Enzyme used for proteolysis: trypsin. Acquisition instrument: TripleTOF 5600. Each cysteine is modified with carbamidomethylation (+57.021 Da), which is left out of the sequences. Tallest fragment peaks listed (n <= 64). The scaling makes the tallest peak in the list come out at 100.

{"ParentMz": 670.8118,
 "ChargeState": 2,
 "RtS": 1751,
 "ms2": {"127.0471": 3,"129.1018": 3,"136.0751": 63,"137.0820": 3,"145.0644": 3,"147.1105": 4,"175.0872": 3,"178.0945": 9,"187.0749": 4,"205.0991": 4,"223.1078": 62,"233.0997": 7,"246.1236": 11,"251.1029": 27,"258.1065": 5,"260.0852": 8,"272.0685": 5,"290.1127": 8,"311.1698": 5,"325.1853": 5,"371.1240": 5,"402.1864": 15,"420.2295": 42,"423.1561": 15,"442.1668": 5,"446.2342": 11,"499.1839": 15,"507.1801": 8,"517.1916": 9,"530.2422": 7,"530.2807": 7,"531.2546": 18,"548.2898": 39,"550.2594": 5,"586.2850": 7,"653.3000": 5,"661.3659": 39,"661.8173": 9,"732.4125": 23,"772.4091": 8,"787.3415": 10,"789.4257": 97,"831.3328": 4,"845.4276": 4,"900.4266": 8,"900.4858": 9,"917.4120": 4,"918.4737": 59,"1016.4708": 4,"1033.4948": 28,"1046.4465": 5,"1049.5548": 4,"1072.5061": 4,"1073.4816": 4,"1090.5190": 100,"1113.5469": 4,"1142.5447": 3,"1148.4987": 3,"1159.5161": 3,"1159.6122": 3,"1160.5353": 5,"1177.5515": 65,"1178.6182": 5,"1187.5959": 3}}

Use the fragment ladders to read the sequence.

Precursor: m/z 670.8118; charge: 2+; neutral mass: 1339.609 Da.

Here is the y series, read from the C-terminus and starting from water plus a proton (19.018):
y1 147.1105: +128.0927 = K
y3 420.2295: +273.1190 = possibly C(+57.02) + L/I, or S + W (order not shown)
y4 548.2898: +128.0603 = Q
y5 661.3659: +113.0761 = L/I
y6 732.4125: +71.0466 = A
y7 789.4257: +57.0132 = G
y8 918.4737: +129.0480 = E
y9 1033.4948: +115.0211 = D
y10 1090.5190: +57.0242 = G
y11 1177.5515: +87.0325 = S
MH+ minus the last y ion: 163.06 = Y

b fragments, read from the N-terminus, starting with one proton (1.007):
b2 251.1029: +250.0956 = possibly S + Y (order not shown)
b4 423.1561: +172.0532 = possibly D + G (order not shown)

Together the steps give YSGDEGALQ<273.1190>K, with each open stretch written as its mass. Each L may be isoleucine.

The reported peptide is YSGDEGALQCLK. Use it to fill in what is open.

C(cam)L weighs 273.115, for the gap of 273.1190.
Peptide mass: 1339.608 Da (calculated).

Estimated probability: 0.99
Marked peaks: 129.1018 [y1-H2O]; 136.0751 [Imm-Y]; 147.1105 [y1]; 223.1078 [a2]; 251.1029 [b2]; 258.1065 [int(EGA)]; 290.1127 [b3-H2O]; 420.2295 [y3]; 423.1561 [b4]; 531.2546 [y4-NH3]; 548.2898 [y4]; 661.3659 [y5]; 661.8173 [precursor-H2O++]; 732.4125 [y6]; 772.4091 [y7-NH3]; 789.4257 [y7]; 918.4737 [y8]; 1016.4708 [y9-NH3]; 1033.4948 [y9]; 1072.5061 [y10-H2O]; 1073.4816 [y10-NH3]; 1090.5190 [y10]; 1160.5353 [y11-NH3]; 1177.5515 [y11]